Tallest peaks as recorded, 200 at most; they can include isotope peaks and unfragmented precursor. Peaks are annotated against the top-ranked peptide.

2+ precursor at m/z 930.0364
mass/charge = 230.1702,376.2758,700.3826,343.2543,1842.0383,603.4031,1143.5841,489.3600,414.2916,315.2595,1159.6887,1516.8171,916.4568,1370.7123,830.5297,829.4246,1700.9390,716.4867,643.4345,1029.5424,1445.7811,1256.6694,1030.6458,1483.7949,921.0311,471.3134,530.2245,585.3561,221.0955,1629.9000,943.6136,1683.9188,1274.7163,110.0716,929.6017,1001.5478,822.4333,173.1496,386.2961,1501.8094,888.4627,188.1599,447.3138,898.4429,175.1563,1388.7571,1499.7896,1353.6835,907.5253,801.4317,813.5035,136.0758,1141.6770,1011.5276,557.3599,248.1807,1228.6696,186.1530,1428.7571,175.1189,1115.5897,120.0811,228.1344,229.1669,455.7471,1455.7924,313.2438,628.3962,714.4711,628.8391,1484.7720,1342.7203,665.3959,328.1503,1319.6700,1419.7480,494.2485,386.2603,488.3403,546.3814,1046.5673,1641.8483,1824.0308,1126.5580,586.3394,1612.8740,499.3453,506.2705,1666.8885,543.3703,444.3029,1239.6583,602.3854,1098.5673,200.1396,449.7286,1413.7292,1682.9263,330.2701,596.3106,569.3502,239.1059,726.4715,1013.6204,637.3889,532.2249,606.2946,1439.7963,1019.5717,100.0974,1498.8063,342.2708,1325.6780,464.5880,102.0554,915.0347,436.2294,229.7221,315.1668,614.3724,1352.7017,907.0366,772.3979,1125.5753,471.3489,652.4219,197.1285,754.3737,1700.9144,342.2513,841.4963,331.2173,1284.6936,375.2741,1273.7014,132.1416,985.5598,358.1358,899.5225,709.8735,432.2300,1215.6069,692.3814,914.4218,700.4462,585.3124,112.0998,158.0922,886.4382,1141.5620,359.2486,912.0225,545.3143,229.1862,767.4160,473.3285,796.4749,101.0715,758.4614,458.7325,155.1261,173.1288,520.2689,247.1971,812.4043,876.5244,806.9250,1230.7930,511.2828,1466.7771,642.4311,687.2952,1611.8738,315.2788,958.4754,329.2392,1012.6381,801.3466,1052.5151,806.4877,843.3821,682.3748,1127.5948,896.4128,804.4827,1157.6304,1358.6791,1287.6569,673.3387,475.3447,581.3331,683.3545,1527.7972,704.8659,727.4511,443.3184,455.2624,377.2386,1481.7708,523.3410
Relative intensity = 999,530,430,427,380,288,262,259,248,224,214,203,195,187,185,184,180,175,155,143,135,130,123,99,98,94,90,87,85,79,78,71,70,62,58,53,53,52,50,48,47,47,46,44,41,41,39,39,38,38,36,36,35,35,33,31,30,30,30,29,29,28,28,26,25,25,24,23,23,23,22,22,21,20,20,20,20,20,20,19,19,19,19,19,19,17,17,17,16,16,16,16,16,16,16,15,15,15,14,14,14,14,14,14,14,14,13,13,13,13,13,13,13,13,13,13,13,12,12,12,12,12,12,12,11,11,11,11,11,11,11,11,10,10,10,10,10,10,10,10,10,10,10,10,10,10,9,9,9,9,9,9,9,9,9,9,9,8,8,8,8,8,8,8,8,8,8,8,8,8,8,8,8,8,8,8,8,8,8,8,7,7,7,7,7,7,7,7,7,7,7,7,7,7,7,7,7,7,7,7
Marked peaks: imm(E) = 102.0554; LN-CO internal = 200.1396; LN internal = 228.1344; cleaved tag = 230.1702; SLN internal = 315.1668; a1 = 315.2595; b1 = 343.2543; AGND internal = 358.1358; y1-NH3 = 359.2486; y1 = 376.2758; a2 = 386.2961; b2 = 414.2916; a3 = 443.3184; LNLN internal = 455.2624; b3 = 471.3134; y2-H2O = 471.3489; y2 = 489.3600; a4 = 557.3599; b4 = 585.3561; y3 = 603.4031; b5-H2O = 682.3748; b5-NH3 = 683.3545; b5 = 700.3826; y4 = 716.4867; a6 = 801.4317; b6-NH3 = 812.4043; y5-NH3 = 813.5035; b6 = 829.4246; y5 = 830.5297; a7 = 888.4627; b7-H2O = 898.4429; b7 = 916.4568; p-H2O++ = 921.0311; y6 = 943.6136; a8 = 1001.5478; b8-H2O = 1011.5276; y7-H2O = 1012.6381; y7-NH3 = 1013.6204; b8 = 1029.5424; y7 = 1030.6458; a9 = 1115.5897; b9-H2O = 1125.5753; b9-NH3 = 1126.5580; y8-H2O = 1141.6770; b9 = 1143.5841; y8 = 1159.6887; a10 = 1228.6696; b10 = 1256.6694; y9 = 1274.7163; a11 = 1342.7203; b11-H2O = 1352.7017; b11-NH3 = 1353.6835; b11 = 1370.7123; y10 = 1388.7571; y11-NH3 = 1428.7571; y11 = 1445.7811; a12 = 1455.7924; b12-NH3 = 1466.7771; b12 = 1483.7949; y12-H2O = 1498.8063; y12-NH3 = 1499.7896; y12 = 1516.8171
What it could be:
#1 [TMT6plex]-LAGNDESLNLNLK[TMT6plex], very high, 99%
Modifications: a TMT 6/10/11-plex tag on the N-terminus and a TMT 6/10/11-plex tag on K13; Calculated monoisotopic mass: 1858.0566 Da; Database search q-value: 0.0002; Measured neutral mass: 1858.058 Da

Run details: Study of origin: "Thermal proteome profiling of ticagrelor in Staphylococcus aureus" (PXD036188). The sample under study is from Staphylococcus aureus. Sample conditions: tmt mix: ticagrelor doses and temperatures (2D thermal proteome profiling). Protease used: trypsin. The measurements were made on Q Exactive.